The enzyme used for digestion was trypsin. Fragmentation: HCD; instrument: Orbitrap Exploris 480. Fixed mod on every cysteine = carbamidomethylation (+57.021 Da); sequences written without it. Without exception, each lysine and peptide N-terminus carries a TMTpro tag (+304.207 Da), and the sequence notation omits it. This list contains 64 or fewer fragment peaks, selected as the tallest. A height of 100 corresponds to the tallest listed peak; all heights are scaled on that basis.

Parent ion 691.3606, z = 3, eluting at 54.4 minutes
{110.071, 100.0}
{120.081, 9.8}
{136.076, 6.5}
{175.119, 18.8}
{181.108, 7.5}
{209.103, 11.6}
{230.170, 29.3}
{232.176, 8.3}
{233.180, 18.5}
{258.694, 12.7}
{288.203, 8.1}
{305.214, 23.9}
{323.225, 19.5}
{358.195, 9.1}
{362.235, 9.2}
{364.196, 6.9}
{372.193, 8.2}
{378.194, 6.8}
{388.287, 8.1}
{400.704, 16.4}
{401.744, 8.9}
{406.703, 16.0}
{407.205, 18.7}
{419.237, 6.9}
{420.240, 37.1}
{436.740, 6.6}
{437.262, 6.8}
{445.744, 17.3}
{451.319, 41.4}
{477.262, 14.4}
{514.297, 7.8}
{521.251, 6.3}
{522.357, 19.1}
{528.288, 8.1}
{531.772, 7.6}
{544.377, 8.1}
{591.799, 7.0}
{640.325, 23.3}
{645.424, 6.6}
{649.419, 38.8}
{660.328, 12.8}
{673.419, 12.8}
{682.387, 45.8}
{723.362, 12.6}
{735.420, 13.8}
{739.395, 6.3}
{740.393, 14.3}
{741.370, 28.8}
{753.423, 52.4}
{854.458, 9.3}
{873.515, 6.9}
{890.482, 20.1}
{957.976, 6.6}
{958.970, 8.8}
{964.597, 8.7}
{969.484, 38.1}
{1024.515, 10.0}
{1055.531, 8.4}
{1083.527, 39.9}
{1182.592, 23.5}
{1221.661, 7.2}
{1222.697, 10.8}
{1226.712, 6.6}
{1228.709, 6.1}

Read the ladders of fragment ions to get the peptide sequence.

The precursor's neutral mass is 2071.060 Da, given m/z 691.3606 and charge 3+.

y series from the C-terminal end, starting value H2O + H+ (19.018):
y1 451.319: +432.301 = K(+304.21)
y2 522.357: +71.038 = A
y3 682.387: +160.030 = C(+57.02)
y4 753.423: +71.036 = A
y5 890.482: +137.059 = H
How far from the last y ion to MH+? 1181.59 = a gap that this step does not resolve

Take a proton (1.007) as the start and read the b series from the N-terminus:
b1 362.235: +361.228 = G with the terminal +304.21
b2 477.262: +115.027 = D
b3 640.325: +163.063 = Y
b4 741.370: +101.045 = T
b5 854.458: +113.088 = L/I
b6 969.484: +115.026 = a gap consistent with D
b7 1083.527: +114.043 = N
b8 1182.592: +99.065 = V

These steps get as far as GDYTL[115.026 Da]NVHACAK, leaving the gaps open. I and L are not distinguished.

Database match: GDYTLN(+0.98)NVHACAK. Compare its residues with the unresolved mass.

115.026 Da is N(+0.98), whose residues add up to 115.027.
The peptide's calculated mass is 2071.065 Da.

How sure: highly likely
Peak assignments: immonium H at 110.071 | immonium Y at 136.076 | internal HA-CO at 181.108 | internal HA at 209.103 | tag ion at 305.214 | b1 at 362.235 | y5++ at 445.744 | y1 at 451.319 | b2 at 477.262 | y2 at 522.357 | b3 at 640.325 | b9++ at 660.328 | y3 at 682.387 | b4-H2O at 723.362 | b4 at 741.370 | y4 at 753.423 | b5 at 854.458 | y5 at 890.482 | b6 at 969.484 | a7 at 1055.531 | b7 at 1083.527 | b8 at 1182.592